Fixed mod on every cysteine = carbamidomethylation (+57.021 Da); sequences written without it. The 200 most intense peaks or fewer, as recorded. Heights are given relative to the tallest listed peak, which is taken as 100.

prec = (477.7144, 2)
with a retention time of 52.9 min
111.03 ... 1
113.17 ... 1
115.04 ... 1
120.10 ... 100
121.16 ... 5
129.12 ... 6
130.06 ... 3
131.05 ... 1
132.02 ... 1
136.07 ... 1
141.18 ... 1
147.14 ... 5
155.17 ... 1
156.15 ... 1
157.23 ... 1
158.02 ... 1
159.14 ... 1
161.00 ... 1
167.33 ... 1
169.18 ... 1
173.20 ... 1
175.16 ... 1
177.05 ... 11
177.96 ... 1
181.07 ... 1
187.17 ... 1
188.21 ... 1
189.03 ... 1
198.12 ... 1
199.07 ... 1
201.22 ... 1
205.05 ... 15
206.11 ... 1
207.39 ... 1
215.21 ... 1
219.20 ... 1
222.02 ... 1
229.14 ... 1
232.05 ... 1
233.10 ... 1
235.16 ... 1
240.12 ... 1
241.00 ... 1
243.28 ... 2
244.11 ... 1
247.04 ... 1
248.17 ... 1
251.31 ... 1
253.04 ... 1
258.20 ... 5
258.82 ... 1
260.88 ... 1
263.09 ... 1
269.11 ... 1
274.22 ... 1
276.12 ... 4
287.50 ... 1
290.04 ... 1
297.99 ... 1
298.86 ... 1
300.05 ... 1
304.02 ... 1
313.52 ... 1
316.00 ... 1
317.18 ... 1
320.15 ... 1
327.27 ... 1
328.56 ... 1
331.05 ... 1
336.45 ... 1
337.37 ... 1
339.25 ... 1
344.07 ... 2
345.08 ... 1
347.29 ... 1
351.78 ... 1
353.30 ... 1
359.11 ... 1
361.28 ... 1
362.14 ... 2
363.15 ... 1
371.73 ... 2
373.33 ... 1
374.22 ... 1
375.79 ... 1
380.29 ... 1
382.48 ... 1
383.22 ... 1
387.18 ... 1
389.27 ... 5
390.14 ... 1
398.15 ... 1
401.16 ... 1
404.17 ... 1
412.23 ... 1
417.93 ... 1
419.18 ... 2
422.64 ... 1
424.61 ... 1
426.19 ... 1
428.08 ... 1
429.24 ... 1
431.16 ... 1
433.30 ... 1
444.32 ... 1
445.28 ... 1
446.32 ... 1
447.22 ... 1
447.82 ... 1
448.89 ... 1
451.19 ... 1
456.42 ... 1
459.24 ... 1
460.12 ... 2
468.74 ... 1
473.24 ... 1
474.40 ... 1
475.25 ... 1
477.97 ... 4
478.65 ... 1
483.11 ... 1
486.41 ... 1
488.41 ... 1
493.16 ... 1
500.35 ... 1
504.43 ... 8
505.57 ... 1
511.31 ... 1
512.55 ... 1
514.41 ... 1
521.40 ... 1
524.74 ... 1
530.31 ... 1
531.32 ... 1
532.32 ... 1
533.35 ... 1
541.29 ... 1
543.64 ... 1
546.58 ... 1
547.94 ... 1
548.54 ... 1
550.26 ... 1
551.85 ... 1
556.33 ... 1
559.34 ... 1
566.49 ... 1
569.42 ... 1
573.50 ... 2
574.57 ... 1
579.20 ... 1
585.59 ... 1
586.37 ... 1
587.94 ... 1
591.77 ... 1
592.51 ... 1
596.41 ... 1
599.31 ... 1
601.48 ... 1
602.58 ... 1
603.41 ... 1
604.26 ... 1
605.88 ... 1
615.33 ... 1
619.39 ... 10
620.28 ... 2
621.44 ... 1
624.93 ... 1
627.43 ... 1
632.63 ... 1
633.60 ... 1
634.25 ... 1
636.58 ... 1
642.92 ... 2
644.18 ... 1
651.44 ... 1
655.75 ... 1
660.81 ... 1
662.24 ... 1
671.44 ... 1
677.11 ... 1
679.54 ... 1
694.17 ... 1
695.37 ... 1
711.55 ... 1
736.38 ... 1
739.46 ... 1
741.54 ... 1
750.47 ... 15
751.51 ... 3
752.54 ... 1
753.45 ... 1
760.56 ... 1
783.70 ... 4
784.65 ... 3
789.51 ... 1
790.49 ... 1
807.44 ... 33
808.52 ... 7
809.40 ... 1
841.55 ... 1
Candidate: FGMDDLEK - 0.99
Calculated monoisotopic mass: 953.4164 Da
Mass error: -2.3 ppm
Intensity explained: 34%
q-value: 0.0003
Protein match: Trigger factor (tig, A9W5F4)
Residues: 268-275
Species: Methylorubrum extorquens
Precursor neutral mass: 953.414 Da
Matched peaks: 807.44 (y7) | 205.05 (b2) | 750.47 (y6) | 177.05 (a2) | 619.39 (y5) | 504.43 (y4) | 129.12 (y1-H2O) | 389.27 (y3) | 147.14 (y1) | 258.20 (y2-H2O) | 276.12 (y2) | 751.51 (y6+i) | 620.28 (y5+i) | 505.57 (y4+i) | 390.14 (y3+i)

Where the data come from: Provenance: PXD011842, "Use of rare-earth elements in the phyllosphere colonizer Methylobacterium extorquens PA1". In terms of species, the sample is from Methylorubrum extorquens PA1. Conditions of this sample: strain: PA1; material: bacterial cells. The proteins were cleaved with trypsin. The instrument was Orbitrap Fusion, and the fragmentation method was HCD. Low-resolution MS/MS; allow 0.5 m/z on fragment masses.